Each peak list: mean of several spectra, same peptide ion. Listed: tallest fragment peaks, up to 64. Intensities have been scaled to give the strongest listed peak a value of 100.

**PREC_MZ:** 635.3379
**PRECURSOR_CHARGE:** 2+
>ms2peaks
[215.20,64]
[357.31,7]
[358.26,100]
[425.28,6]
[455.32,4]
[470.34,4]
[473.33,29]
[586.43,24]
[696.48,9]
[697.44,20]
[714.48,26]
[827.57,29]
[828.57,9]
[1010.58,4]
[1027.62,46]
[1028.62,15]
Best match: LEEALQIDPNK (firm)
Modified residues: none
Formula: C55H92N14O20
Matched intensity: 97%
Backbone bonds with an ion: 6 of 10
Fragment assignments:
358.26	y3
473.33	y4
586.43	y5
714.48	y6
827.57	y7
1027.62	y9
455.32	y4-H2O
696.48	y6-H2O
697.44	y6-NH3
1010.58	y9-NH3
425.28	b4-H2O
215.20	a2
828.57	y7 isotope
1028.62	y9 isotope

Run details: This one is from Zea mays. Fragmented using HCD. MS2 resolution: low (0.5 m/z tolerance).